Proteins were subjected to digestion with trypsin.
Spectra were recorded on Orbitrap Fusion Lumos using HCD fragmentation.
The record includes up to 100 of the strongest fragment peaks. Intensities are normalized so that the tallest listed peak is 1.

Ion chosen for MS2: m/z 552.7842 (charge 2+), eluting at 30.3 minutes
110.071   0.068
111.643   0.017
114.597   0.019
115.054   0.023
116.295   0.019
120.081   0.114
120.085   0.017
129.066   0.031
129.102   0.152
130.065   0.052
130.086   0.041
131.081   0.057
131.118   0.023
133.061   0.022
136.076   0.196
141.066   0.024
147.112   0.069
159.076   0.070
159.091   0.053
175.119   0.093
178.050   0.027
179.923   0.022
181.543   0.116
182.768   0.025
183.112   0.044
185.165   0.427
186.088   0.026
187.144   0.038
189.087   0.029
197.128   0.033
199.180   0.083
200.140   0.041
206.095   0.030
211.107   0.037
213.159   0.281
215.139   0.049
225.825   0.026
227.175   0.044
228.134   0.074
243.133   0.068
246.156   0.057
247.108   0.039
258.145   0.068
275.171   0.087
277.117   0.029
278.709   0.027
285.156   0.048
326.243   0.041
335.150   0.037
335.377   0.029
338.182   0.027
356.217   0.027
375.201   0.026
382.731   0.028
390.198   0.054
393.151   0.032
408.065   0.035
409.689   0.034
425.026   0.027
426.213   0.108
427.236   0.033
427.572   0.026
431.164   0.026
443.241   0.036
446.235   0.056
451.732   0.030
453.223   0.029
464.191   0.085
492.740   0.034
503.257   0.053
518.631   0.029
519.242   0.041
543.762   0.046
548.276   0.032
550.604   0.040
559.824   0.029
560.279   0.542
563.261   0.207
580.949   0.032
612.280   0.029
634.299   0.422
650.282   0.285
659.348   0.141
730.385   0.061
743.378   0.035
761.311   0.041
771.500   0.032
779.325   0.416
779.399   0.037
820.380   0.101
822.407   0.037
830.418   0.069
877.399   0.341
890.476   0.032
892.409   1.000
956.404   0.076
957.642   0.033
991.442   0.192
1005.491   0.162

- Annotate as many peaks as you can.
  129.102 y1-H2O | 130.086 y1-NH3 | 147.112 y1 | 185.165 a2 | 213.159 b2 | 258.145 y2-NH3 | 275.171 y2 | 326.243 b3 | 356.217 int. LLE | 390.198 y3 | 519.242 y4 | 650.282 y5 | 761.311 y6-H2O | 779.325 y6 | 892.409 y7 | 1005.491 y8

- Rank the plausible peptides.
  VLLEMEDQK, probability 99%